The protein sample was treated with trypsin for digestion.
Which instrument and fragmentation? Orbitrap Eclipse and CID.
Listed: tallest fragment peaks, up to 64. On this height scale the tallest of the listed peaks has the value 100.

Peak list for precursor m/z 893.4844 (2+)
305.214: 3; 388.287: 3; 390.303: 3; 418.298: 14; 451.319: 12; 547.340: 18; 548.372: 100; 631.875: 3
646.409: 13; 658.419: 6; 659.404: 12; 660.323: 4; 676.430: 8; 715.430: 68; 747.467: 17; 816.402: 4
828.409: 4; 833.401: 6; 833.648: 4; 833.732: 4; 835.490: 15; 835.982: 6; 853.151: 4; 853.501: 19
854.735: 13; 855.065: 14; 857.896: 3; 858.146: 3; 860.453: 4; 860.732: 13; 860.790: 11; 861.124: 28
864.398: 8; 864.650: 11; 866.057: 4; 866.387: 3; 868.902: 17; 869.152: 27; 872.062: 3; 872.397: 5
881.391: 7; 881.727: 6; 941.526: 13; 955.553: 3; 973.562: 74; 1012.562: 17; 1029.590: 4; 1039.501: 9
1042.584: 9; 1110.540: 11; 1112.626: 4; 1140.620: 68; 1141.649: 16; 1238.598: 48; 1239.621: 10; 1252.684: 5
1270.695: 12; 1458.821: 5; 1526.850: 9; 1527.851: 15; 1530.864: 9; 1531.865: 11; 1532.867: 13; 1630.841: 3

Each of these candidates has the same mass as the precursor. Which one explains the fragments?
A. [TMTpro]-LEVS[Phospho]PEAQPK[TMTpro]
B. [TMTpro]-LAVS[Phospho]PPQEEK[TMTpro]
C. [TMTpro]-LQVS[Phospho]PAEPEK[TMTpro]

Option A: [TMTpro]-LEVS[Phospho]PEAQPK[TMTpro]. b and y ion matches: 12 for A, 2 for B and 2 for C.

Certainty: confident, 99%
Peak annotations:
cleaved tag	305.214
a1	390.303
b1	418.298
y1	451.319
b2	547.340
y2	548.372
b3	646.409
y3-H2O	658.419
y3-NH3	659.404
y3	676.430
b4-H3PO4	715.430
y4	747.467
b6-H3PO4	941.526
y6-H2O	955.553
y6	973.562
b7-H3PO4	1012.562
b6	1039.501
y7-H3PO4	1042.584
b7	1110.540
b8-H3PO4	1140.620
y8-H3PO4	1141.649
b8	1238.598
y8	1239.621
y9-H3PO4	1270.695